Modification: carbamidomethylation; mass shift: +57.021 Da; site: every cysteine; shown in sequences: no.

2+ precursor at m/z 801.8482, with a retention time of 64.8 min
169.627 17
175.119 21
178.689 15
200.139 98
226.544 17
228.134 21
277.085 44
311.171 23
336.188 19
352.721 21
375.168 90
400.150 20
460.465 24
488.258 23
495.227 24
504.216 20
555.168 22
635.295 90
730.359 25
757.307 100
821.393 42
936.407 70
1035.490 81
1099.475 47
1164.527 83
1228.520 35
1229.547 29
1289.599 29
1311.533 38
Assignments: y1 +R at 175.119; y4 +NAQ at 488.258; y5 +M[Oxidation] at 635.295; y7 +SV at 821.393; y8 +D at 936.407; y9 +Y at 1099.475; y10 +E at 1228.520; b2 +NL at 228.134; b3 +M[Oxidation] at 375.168; b4 +E at 504.216; y9-CH4SO at 1035.490; y10-CH4SO at 1164.527; b3-CH4SO at 311.171; a2 at 200.139; internal-M[Oxidation]E at 277.085
Best candidate: NLM[Oxidation]EYDSVM[Oxidation]NAQR
Probability: 80%
Runners-up: NLM[Oxidation]EYDSVMNSQR 20%
Different peptides fit this precursor.

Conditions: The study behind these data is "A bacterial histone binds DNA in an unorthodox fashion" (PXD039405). Experimental condition: organism: Bdellovibrio bacteriovorus; material: cells; extract: whole cell extract; method: Q Exactive, HCD, 120 min gradient. The proteins had been digested by trypsin. The experiment used HCD for fragmentation.